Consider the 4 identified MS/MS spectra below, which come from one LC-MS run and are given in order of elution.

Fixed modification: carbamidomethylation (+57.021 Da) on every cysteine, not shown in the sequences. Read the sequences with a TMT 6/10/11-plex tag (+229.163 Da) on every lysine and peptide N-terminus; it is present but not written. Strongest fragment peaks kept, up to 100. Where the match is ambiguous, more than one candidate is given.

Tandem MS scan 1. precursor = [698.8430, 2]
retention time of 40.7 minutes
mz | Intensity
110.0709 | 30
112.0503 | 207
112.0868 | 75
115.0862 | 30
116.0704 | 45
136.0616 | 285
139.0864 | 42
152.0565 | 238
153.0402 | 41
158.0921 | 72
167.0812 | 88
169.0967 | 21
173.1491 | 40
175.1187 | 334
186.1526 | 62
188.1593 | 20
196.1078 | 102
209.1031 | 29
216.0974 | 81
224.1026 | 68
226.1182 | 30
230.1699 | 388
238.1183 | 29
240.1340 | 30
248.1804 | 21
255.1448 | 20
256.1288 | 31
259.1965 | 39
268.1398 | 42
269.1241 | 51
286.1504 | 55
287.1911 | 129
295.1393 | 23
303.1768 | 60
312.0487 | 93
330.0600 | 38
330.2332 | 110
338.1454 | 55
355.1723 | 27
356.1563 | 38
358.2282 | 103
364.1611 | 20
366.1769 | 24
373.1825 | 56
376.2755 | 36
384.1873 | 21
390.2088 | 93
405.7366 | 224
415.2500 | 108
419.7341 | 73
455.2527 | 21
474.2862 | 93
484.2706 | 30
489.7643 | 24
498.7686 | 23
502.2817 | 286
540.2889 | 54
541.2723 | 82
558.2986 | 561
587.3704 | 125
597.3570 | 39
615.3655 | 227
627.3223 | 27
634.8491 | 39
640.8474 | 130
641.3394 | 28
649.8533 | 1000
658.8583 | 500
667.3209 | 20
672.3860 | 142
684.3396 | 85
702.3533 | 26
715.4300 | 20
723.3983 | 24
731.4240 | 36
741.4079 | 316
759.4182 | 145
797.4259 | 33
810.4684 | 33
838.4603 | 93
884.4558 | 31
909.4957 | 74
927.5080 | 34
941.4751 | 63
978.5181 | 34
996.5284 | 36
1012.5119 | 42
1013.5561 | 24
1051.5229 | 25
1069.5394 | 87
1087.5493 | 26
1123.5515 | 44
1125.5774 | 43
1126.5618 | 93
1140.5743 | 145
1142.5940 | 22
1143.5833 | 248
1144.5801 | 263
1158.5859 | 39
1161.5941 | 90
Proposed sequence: GAGSLGS[+79.9663]PASQR
P(correct): 99%
Fragment ions: 112.0868: imm. R-NH3; 158.0921: y1-NH3; 169.0967: internal PA; 175.1187: y1; 216.0974: internal SQ; 230.1699: intact tag; 238.1183: internal PAS-H2O; 256.1288: internal PAS; 259.1965: a1; 286.1504: y2-NH3; 287.1911: b1; 303.1768: y2; 330.2332: a2; 358.2282: b2; 373.1825: y3-NH3; 384.1873: internal PASQ; 390.2088: y3; 415.2500: b3; 474.2862: a4; 484.2706: b4-H2O; 502.2817: b4; 540.2889: y5-H2O; 541.2723: y5-NH3; 558.2986: y5; 587.3704: a5; 597.3570: b5-H2O; 615.3655: b5; 627.3223: y6-H3PO4; 649.8533: precursor-H3PO4 2+; 672.3860: b6; 684.3396: y7-H3PO4; 741.4079: b7-H3PO4; 797.4259: y8-H3PO4; 838.4603: b8-H3PO4; 884.4558: y9-H3PO4; 909.4957: b9-H3PO4; 941.4751: y10-H3PO4; 996.5284: b10-H3PO4; 1012.5119: y11-H3PO4

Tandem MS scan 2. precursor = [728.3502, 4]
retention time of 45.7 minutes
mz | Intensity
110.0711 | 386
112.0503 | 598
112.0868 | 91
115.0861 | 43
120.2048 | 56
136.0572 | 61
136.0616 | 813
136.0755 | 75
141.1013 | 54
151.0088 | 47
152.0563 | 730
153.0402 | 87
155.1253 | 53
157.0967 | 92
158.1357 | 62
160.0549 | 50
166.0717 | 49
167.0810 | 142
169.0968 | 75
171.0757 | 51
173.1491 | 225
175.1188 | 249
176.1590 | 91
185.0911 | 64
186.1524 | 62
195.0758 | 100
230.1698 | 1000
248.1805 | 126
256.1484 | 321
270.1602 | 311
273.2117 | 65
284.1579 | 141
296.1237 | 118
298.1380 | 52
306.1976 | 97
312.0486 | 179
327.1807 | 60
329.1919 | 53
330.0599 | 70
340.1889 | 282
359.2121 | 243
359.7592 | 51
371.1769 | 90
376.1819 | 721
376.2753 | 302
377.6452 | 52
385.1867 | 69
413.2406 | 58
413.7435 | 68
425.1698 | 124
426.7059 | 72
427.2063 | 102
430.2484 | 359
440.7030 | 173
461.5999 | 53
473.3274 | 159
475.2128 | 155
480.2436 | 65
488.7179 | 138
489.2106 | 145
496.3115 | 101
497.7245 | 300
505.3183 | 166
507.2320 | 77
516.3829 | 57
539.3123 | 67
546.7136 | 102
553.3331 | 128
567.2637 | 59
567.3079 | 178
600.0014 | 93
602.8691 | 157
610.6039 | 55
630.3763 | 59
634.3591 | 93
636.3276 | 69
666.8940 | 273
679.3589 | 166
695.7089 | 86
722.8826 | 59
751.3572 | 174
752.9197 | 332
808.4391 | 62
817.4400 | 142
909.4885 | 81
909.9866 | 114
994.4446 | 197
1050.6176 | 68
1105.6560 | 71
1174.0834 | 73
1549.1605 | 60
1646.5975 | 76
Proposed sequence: EAHS[+79.9663]DENPSEGDGAVNKEEK via the M+1 peak
P(correct): 99%
Fragment ions: 110.0711: imm. H; 230.1698: intact tag; 284.1579: b3 2+; 359.2121: b1; 376.1819: b5-H3PO4 2+; 376.2753: y1; 425.1698: b5 2+; 430.2484: b2; 440.7030: b6-H3PO4 2+; 496.3115: y4 2+; 497.7245: b7-H3PO4 2+; 505.3183: y2; 539.3123: a3; 546.7136: b7 2+; 553.3331: y5 2+; 567.3079: b3; 602.8691: y6 2+; 634.3591: y3; 636.3276: b4-H3PO4; 666.8940: y8 2+; 751.3572: b5-H3PO4; 752.9197: y10 2+; 808.4391: y11-H2O 2+; 817.4400: y11 2+; 909.4885: y13 2+; 909.9866: y13 2+ iso1; 994.4446: b7-H3PO4; 1105.6560: y5

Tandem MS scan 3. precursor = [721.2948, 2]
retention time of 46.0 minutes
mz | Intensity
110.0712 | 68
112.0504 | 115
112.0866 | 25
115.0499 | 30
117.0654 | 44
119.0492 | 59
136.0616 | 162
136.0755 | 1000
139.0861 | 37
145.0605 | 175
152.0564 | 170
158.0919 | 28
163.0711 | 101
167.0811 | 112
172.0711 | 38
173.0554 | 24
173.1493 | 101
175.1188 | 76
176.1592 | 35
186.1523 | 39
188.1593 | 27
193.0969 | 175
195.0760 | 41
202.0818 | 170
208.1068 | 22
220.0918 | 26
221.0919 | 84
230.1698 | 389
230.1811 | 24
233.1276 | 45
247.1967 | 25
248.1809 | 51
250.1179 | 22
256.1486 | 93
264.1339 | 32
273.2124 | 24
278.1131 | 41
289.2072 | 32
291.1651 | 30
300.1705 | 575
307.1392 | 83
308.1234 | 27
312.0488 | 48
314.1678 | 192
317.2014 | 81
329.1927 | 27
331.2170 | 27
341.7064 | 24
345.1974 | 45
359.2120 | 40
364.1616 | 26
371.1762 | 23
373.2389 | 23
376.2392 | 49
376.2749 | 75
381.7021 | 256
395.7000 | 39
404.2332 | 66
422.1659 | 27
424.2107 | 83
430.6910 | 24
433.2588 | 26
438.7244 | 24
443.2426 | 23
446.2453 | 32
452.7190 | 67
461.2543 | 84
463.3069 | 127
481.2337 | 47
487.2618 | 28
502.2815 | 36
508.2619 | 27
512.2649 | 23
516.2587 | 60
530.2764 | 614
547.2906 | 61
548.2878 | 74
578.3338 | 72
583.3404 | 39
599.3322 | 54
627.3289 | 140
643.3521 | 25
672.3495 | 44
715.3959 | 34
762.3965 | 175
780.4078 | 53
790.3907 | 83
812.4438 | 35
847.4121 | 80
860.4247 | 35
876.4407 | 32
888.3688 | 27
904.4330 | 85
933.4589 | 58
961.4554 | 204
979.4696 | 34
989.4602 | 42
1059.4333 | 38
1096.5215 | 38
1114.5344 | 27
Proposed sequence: SSGS[+79.9663]PYGGGYGSG
P(correct): 99%
Fragment ions: 136.0755: imm. Y; 145.0605: y2-H2O; 163.0711: y2; 172.0711: internal GGG; 202.0818: y3-H2O; 220.0918: y3; 230.1698: intact tag; 278.1131: internal YGG; 289.2072: a1; 308.1234: internal YGS; 317.2014: b1; 376.2392: a2; 404.2332: b2; 422.1659: y5-H2O; 433.2588: a3; 443.2426: b3-H2O; 461.2543: b3; 530.2764: b4-H3PO4; 627.3289: b5-H3PO4; 790.3907: b6-H3PO4; 847.4121: b7-H3PO4; 888.3688: b6; 904.4330: b8-H3PO4; 961.4554: b9-H3PO4; 1059.4333: b9

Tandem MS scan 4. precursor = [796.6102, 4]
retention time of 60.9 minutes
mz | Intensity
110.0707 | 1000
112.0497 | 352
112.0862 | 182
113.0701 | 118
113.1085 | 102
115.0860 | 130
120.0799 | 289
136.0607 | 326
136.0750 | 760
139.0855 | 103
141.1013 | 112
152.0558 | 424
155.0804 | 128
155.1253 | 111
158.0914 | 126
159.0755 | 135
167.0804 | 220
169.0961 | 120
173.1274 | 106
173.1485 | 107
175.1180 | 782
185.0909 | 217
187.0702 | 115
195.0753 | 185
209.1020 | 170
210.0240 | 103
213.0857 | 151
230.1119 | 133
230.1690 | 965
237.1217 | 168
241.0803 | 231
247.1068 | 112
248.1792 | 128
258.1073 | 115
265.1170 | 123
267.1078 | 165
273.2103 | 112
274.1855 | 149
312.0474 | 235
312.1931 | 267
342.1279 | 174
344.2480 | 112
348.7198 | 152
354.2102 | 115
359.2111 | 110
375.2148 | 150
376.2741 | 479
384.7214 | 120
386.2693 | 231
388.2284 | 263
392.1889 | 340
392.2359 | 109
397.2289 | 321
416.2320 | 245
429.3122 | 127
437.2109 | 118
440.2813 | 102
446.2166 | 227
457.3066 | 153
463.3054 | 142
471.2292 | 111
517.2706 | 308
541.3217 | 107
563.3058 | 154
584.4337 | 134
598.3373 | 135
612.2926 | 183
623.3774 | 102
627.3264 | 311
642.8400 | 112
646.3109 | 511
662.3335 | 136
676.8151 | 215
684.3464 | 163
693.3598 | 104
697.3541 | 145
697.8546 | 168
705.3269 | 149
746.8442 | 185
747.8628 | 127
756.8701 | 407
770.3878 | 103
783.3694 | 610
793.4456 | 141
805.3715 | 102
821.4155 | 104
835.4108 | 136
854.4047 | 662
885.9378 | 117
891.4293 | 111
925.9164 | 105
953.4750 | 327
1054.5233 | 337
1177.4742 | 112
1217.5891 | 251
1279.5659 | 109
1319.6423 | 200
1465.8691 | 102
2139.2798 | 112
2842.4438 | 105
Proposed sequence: RAPS[+79.9663]TS[+79.9663]PSFEGTQETYTVAHEENVR via the M+1 peak
P(correct): 85%
Other candidates: RAPS[+79.9663]T[+79.9663]SPSFEGTQETYTVAHEENVR via the M+1 peak 10%
Fragment ions, assuming the first: 110.0707: imm. H; 112.0862: imm. R-NH3; 120.0799: imm. F; 136.0750: imm. Y; 158.0914: y1-NH3; 175.1180: y1; 230.1690: intact tag; 274.1855: y2; 312.1931: b4-H3PO4 2+; 386.2693: b1; 388.2284: y3; 392.1889: y6 2+; 429.3122: a2; 437.2109: internal VAHE; 440.2813: b2-NH3; 446.2166: b6-H3PO4 2+; 457.3066: b2; 517.2706: y4; 623.3774: b4-H3PO4; 646.3109: y5; 783.3694: y6; 805.3715: b5-NH3; 854.4047: y7; 891.4293: b6-H3PO4; 953.4750: y8; 1054.5233: y9; 1217.5891: y10

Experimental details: The sample analysed here came from Homo sapiens. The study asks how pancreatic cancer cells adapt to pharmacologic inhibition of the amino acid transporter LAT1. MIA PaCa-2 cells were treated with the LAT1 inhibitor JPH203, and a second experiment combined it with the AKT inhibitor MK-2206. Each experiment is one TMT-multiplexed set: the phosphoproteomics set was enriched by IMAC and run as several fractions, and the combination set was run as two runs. Cleavage enzyme: trypsin. Instrument | Q Exactive.